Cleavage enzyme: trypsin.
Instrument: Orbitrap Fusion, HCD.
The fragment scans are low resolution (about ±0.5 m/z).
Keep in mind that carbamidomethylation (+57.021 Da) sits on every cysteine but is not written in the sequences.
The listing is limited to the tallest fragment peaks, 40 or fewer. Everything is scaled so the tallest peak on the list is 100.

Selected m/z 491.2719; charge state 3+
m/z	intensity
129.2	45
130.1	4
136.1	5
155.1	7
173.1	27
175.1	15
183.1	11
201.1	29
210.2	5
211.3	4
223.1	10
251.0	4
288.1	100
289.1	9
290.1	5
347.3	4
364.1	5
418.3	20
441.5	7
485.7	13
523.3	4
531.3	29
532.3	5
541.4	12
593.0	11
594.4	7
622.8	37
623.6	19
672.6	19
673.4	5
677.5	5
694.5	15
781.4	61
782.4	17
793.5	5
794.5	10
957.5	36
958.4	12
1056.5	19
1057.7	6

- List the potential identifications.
  KVYAEAPGRPDIR (secure, 99%)

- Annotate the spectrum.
  136.1: Imm-Y
175.1: y1
210.2: b2-H2O
288.1: y2
441.5: y8++
485.7: p-H2O+++
541.4: y10++
593.0: b11++
622.8: y11++
672.6: y12++
793.5: y7-NH3

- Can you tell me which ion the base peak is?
  The peak at m/z 288.1 comes from y2, that is, the last 2 residues (IR), charge 1+.

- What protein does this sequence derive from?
  Phosphomethylpyrimidine synthase (thiC, B7KV83), residues 28 to 40.

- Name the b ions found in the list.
  b11.

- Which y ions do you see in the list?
  y1, y2, y8, y10, y11 and y12.